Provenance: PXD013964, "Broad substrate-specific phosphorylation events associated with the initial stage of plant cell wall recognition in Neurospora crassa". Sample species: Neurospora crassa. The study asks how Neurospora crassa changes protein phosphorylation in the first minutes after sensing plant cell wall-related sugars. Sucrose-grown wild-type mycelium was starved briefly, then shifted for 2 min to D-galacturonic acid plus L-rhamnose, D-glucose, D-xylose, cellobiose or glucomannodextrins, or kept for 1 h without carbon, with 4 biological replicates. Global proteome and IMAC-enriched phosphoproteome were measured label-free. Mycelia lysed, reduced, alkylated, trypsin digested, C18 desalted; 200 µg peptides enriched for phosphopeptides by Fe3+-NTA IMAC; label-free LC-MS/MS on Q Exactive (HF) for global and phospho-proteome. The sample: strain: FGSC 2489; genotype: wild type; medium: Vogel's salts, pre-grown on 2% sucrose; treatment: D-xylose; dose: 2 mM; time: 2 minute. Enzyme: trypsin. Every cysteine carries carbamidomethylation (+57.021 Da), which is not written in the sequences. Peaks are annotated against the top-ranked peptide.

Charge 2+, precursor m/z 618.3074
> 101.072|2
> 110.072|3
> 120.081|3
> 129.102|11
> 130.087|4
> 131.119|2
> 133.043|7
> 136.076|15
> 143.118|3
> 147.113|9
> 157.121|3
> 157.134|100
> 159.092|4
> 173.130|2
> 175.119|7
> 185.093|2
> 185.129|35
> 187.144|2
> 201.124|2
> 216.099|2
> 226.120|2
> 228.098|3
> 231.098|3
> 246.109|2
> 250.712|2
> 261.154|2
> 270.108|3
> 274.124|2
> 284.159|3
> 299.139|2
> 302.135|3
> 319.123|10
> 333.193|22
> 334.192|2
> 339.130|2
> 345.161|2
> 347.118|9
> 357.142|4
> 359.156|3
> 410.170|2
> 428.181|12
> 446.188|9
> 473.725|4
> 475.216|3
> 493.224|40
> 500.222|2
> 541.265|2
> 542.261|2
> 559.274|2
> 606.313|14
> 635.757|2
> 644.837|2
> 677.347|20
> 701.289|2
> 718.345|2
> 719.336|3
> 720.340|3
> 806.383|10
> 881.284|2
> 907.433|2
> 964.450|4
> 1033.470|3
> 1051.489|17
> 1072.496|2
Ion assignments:
- 147.113: y1
- 333.193: y2
- 493.224: y3
- 606.313: y4
- 677.347: y5
- 806.383: y6
- 907.433: y7
- 964.450: y8
- 1051.489: y9
- 185.129: b2
- 559.274: b6
- 129.102: y1-H2O
- 130.087: y1-NH3
- 475.216: y3-H2O
- 473.725: y8-H2O^2
- 1033.470: y9-H2O
- 541.265: b6-H2O
- 157.134: a2
- 173.130: internal LS-CO
- 201.124: internal LS
- 228.098: internal SGT-H2O
- 231.098: internal TE
- 246.109: internal SGT
- 274.124: internal IC
- 302.135: internal TEA
- 319.123: internal CW-CO
- 345.161: internal AIC
- 347.118: internal CW
- 359.156: internal GTEA
- 133.043: imm. C(cam)
- 159.092: imm. W
Best match: ALSGTEAICWK 99%
Mods: only the fixed ones
Formula: C54H86N14O17S
Calculated monoisotopic mass: 1234.6016 Da
Precursor mass error: -1.1 ppm
Explained intensity: 76%
Cleavages seen: 9 of 10
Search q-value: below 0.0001
Organism: Neurospora crassa
Observed mass: 1234.600 Da
Order not fixed by the main ion series: A1-L2